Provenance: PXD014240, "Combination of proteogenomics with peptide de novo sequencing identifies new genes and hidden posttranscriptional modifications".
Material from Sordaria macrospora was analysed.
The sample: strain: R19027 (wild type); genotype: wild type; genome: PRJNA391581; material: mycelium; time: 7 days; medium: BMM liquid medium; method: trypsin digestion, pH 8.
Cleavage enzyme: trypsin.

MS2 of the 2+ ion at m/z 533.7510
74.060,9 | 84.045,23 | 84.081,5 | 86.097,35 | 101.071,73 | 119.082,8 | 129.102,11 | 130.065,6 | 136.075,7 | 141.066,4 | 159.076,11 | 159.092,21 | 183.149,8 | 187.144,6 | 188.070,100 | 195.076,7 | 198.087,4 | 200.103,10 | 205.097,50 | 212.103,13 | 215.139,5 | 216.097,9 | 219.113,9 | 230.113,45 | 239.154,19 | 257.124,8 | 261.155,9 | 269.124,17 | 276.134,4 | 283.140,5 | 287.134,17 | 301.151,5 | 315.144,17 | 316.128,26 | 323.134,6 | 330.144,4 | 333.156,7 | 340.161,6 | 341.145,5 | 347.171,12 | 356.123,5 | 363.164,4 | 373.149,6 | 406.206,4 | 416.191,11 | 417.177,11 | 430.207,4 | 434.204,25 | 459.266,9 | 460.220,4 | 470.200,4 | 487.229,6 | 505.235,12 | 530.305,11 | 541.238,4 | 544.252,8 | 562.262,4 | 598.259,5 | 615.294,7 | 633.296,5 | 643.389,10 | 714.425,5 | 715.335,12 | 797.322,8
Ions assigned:
- 205.097: y1
- 333.156: y2
- 562.262: y4
- 159.076: b2
- 287.134: b3
- 434.204: b4
- 505.235: b5
- 633.296: b6
- 315.144: y2-H2O
- 316.128: y2-NH3
- 544.252: y4-H2O
- 141.066: b2-H2O
- 269.124: b3-H2O
- 416.191: b4-H2O
- 417.177: b4-NH3
- 487.229: b5-H2O
- 615.294: b6-H2O
- 406.206: a4
- 283.140: internal AQT-H2O
- 301.151: internal AQT
- 347.171: internal QFA
- 363.164: internal SQF
- 74.060: T immonium
- 84.045: Q-NH3 immonium
- 101.071: Q immonium
- 159.092: W immonium
Proposed sequence: ASQFAQTQW
Match confidence: 99%
Modifications: none
Elemental formula: C48H67N13O15
Calculated monoisotopic mass: 1065.4880 Da
Precursor error: -0.5 ppm
Bond coverage: 7 of 8
Protein: Fumarylacetoacetase-like C-terminal domain-containing protein (SMACR_01852, A0A8S9A0D3)
Protein positions: 169-177
Taxon: Sordaria macrospora
Observed mass: 1065.487 Da
Termini: one end was not made by the enzyme
Order not fixed by the main ion series: A1-S2